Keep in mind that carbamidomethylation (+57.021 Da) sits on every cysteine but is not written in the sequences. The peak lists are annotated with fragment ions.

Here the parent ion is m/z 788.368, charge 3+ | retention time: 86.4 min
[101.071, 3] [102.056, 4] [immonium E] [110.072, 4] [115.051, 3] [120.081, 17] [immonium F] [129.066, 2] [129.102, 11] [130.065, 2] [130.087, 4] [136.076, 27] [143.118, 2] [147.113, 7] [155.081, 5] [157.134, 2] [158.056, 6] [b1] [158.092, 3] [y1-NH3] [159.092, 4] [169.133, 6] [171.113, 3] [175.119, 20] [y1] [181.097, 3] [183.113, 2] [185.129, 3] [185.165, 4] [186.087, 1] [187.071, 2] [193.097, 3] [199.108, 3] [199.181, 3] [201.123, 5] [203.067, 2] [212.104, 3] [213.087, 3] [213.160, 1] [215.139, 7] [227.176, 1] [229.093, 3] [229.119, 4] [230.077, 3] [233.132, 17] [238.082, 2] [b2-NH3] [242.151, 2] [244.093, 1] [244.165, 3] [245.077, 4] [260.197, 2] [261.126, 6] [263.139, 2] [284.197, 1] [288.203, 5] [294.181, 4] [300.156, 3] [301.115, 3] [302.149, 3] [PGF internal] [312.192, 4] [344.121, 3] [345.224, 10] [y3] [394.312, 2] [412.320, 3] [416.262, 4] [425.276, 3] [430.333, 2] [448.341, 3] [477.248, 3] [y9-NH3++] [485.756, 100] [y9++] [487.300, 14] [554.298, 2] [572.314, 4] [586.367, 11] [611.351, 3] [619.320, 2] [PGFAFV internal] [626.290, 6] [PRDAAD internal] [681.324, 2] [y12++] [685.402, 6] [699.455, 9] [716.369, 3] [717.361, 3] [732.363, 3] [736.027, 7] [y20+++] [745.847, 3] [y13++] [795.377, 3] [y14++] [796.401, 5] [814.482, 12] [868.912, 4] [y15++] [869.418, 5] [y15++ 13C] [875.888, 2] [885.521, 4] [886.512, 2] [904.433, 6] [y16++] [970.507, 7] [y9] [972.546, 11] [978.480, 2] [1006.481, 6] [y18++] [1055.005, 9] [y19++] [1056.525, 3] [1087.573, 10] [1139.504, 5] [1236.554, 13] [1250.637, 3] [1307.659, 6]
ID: (+43.01)-NPPGFAFVEFEDPRDAADAVR [0.90]
PTMs: carbamylation on the N-terminus; Molecular formula: C105H151N29O34; Calculated mass: 2362.0978 Da; Bonds covered: 11 of 20; Protein: Serine/arginine-rich splicing factor 3 (SRSF3, P84103); Protein positions: 44-64; Protein's organism: Homo sapiens

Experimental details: The sample originates from Homo sapiens. Sample details: material: liver tissue; method: LC-MS/MS, Q Exactive HF. Protein digestion was performed with trypsin. The data were collected using HCD fragmentation.